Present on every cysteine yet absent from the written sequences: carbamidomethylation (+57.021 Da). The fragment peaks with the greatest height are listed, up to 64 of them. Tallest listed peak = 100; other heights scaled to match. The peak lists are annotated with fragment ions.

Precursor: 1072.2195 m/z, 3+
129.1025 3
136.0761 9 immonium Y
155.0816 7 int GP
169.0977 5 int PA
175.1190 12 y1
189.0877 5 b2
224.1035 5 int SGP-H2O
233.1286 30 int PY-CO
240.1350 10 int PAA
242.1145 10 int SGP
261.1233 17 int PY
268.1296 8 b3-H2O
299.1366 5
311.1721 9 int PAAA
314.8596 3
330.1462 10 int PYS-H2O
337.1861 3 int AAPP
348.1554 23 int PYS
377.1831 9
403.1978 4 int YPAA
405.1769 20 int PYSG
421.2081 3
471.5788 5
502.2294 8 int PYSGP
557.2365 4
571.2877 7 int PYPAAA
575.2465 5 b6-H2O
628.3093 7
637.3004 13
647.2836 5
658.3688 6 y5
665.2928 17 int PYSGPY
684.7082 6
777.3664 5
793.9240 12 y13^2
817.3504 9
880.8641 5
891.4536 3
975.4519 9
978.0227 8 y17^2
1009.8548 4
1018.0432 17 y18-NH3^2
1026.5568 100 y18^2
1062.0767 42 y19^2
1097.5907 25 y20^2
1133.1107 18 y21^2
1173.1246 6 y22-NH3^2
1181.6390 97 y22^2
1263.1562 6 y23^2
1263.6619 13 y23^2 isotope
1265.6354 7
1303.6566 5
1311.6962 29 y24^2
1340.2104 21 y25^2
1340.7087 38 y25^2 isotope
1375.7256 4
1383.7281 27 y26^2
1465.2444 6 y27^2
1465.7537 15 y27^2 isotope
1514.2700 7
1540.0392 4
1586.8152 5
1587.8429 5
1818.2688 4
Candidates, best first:
#1 STPYSGPYPAAAPPLSAPNYPTISRPLICR (99%)
Mods: only the fixed ones
Elemental formula: C146H224N38O42S
Monoisotopic mass: 3213.6281 Da
Precursor error: +2.7 ppm
Backbone bonds with an ion: 15 of 29
Protein match: Fibulin-5 (FBLN5, Q9UBX5)
Location: 85-114
Measured neutral mass: 3213.637 Da
Residues the ladder does not order: S1-T2, P14-A17, P18-R25, P26-C29

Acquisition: Taxon: Homo sapiens. Conditions of this sample: clinical group: histologically normal; time: adult; material: urinary bladder; extract: basic reversed-phase peptide fractionation; method: basic reversed-phase fractionation, LTQ Orbitrap Elite; fraction: 24. Precursors were fragmented using HCD.